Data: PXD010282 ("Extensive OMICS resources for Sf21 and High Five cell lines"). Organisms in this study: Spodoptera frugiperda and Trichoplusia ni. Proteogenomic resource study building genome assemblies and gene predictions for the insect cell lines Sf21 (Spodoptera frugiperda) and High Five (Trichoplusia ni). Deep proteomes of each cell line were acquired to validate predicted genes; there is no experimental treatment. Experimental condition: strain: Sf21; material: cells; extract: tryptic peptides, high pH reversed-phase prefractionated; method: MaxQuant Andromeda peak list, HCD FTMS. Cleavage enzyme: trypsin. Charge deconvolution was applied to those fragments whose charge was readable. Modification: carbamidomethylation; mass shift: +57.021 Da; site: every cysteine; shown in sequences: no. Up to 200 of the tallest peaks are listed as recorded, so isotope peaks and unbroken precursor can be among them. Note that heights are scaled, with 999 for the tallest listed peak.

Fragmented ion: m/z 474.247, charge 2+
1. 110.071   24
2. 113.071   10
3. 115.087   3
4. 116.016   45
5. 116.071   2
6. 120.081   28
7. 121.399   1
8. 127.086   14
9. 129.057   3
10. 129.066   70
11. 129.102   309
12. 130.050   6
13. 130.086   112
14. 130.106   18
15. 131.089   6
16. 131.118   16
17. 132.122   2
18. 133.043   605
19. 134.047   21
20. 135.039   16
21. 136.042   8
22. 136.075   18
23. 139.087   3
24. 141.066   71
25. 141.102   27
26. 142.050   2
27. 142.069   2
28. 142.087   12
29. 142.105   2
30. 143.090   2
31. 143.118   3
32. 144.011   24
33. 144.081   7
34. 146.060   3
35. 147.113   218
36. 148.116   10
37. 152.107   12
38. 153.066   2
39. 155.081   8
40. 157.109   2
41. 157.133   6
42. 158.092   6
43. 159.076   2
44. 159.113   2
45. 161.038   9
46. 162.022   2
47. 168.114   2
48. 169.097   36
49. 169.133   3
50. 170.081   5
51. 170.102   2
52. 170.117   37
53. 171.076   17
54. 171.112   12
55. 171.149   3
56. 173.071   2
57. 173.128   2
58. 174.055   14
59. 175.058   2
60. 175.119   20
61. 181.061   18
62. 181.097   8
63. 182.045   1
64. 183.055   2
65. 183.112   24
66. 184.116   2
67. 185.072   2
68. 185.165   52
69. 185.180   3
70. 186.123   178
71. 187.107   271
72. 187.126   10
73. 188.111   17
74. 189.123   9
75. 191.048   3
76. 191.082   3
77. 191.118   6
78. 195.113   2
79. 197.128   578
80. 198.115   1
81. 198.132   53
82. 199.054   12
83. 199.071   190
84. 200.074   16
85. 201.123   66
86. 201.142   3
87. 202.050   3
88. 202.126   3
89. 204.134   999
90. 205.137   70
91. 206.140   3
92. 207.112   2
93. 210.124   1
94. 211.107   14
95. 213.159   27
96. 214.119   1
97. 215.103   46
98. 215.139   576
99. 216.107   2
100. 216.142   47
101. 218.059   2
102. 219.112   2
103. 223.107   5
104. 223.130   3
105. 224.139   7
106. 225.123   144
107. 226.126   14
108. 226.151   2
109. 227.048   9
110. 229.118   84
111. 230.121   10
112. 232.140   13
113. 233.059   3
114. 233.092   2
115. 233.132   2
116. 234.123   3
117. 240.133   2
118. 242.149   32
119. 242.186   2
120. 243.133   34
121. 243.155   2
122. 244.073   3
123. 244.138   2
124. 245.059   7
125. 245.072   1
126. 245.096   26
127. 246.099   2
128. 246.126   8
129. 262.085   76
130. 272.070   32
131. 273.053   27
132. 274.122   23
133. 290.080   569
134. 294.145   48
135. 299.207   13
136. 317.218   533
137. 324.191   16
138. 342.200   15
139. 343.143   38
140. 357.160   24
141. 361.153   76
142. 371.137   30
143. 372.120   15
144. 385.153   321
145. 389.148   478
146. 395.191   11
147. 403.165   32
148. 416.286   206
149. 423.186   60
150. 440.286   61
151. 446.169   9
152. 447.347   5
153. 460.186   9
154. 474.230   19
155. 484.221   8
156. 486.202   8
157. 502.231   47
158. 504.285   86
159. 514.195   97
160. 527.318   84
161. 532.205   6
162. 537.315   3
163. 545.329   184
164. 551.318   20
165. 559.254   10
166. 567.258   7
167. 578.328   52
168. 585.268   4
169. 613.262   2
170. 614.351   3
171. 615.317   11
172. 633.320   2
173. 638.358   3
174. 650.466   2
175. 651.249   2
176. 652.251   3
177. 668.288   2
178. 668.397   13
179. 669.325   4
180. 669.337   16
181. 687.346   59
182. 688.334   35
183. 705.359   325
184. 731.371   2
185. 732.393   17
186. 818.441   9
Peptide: ELCEVIGK
Confidence: confident, 99%
Molecular formula: C40H70N10O14S
Calculated mass: 946.4794 Da
Neutral mass: 946.479 Da
Order not fixed by the main ion series: none
Peak annotations: 129.102 is y1-H2O+ | 130.086 is y1-NH3+ | 130.106 is y1-H2O+ iso1 | 131.089 is y1-NH3+ iso1 | 133.043 is imm. C(cam) | 134.047 is imm. C(cam) iso1 | 143.118 is int IG-CO | 147.113 is y1+ | 148.116 is y1+ iso1 | 171.112 is int IG | 185.165 is int VI-CO | 186.123 is y2-H2O+ | 187.107 is y2-NH3+ | 187.126 is y2-H2O+ iso1 | 188.111 is y2-NH3+ iso1 | 201.123 is int EV-CO | 202.126 is int EV-CO iso1 | 204.134 is y2+ | 205.137 is y2+ iso1 | 206.140 is y2+ iso2 | 211.107 is int EV-H2O | 213.159 is int VI | 215.139 is a2+ | 216.142 is a2+ iso1 | 225.123 is b2-H2O+ | 226.126 is b2-H2O+ iso1 | 229.118 is int EV | 230.121 is int EV iso1 | 243.133 is b2+ | 244.138 is b2+ iso1 | 246.126 is int LC-CO | 262.085 is int CE-CO | 272.070 is int CE-H2O | 274.122 is int LC | 290.080 is int CE | 299.207 is y3-H2O+ | 317.218 is y3+ | 324.191 is int EVI-H2O | 342.200 is int EVI | 371.137 is int CEV-H2O | 385.153 is b3-H2O+ | 389.148 is int CEV | 403.165 is b3+ | 416.286 is y4+ | 502.231 is int LCEV | 514.195 is b4-H2O+ | 527.318 is y5-H2O+ | 532.205 is b4+ | 545.329 is y5+ | 613.262 is b5-H2O+ | 687.346 is y6-H2O+ | 688.334 is y6-NH3+ | 705.359 is y6+ | 818.441 is y7+